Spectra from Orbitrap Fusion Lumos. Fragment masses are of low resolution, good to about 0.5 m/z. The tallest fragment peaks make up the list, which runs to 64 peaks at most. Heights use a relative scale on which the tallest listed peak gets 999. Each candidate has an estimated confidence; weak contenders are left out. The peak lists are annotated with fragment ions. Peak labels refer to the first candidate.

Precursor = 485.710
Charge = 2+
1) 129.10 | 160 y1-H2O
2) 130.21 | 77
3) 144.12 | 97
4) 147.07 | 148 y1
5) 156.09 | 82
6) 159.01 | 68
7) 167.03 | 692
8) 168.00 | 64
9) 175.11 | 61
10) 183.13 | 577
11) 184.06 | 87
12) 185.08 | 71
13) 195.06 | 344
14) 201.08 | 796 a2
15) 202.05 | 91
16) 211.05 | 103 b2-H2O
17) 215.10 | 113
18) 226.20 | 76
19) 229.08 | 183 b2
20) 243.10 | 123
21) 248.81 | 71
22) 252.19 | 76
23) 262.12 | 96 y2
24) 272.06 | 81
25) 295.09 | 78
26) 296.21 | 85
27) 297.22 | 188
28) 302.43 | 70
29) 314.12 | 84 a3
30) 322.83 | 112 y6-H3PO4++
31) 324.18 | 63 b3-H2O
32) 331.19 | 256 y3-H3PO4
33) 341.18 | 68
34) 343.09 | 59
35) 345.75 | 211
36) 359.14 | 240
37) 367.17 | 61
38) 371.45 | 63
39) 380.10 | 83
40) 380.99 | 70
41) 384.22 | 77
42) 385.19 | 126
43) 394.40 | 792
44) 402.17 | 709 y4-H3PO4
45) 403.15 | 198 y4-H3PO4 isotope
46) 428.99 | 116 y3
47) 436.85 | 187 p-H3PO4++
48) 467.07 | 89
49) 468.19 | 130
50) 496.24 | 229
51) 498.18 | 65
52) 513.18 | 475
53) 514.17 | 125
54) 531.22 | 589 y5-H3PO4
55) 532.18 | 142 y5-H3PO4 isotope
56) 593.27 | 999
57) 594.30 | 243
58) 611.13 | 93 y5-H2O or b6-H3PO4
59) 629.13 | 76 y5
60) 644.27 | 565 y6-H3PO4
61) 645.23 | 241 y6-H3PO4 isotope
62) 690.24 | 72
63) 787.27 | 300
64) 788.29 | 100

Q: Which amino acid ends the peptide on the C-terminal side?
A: K = lysine.

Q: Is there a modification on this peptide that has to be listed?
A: Yes, phosphorylation on S6.

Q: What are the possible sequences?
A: EVIEAS[Phospho]DK (almost certain, 99%)

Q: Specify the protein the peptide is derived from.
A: Serine/threonine-protein kinase PRP4 homolog (Prp4k, Q61136), residues 83 to 90.

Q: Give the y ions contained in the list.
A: y1, y2, y3 and y5.